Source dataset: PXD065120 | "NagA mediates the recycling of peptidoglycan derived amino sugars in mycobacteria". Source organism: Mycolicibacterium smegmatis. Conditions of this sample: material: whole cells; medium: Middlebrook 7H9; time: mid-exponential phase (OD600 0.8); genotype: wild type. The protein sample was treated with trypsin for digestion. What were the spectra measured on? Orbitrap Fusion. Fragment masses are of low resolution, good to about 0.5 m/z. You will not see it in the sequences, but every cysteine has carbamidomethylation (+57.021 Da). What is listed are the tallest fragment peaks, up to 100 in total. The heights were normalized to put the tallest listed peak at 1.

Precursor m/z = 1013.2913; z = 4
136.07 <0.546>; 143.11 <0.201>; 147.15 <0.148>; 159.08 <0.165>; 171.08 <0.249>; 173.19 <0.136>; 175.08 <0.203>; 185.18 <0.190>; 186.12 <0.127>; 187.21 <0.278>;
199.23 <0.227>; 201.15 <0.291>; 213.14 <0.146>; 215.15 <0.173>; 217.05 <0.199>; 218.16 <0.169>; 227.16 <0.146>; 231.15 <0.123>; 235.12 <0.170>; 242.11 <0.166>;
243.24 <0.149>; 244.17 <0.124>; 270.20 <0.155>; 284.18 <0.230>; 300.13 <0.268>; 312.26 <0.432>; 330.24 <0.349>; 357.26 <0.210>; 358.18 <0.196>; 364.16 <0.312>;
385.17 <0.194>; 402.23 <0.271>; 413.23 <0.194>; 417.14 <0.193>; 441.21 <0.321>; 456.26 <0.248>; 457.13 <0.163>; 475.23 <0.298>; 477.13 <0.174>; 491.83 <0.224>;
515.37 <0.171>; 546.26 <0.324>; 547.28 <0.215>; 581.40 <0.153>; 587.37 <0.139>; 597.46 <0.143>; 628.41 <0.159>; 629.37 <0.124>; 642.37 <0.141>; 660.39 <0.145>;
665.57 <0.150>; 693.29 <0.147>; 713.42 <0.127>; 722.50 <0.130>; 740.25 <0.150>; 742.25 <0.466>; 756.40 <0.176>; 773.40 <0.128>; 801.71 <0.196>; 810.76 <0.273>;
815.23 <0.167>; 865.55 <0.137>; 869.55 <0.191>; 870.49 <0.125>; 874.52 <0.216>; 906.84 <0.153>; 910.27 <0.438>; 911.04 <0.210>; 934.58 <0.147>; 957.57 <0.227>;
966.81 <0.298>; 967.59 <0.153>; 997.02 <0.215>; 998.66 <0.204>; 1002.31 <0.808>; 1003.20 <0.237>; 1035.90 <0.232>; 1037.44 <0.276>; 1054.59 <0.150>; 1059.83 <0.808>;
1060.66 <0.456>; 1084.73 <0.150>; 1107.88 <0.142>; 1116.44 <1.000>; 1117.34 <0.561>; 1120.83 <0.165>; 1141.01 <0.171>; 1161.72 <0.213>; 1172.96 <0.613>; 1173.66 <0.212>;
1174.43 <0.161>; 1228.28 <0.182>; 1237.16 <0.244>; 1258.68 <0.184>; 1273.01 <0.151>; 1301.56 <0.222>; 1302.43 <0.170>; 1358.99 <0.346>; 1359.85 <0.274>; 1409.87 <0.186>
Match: ESLYAELGLADATDEQLLDALAQHPILIERPFVVTAK [secure]
Mods: none
Monoisotopic mass: 4049.1361 Da
Matched intensity: 32%
Bonds covered: 11 of 36
From protein: arsenate reductase (glutathione/glutaredoxin) (MSMEI_5279, I7GE44)
Neutral mass: 4049.136 Da
Peak identities: immonium Y 136.07 | y1 147.15 | b2 217.05 | b3-H2O 312.26 | b3 330.24 | b4-H2O 475.23 | b5-H2O 546.26 | b6 693.29 | y13(2+) 742.25 | y16(2+) 910.27 | y17(2+) or b18(2+) 966.81 | y18(2+) 1002.31 | y19(2+) 1059.83 | y20(2+) or b21(2+) 1116.44 | y21(2+) 1172.96 | y23(2+) 1301.56 | y24(2+) 1358.99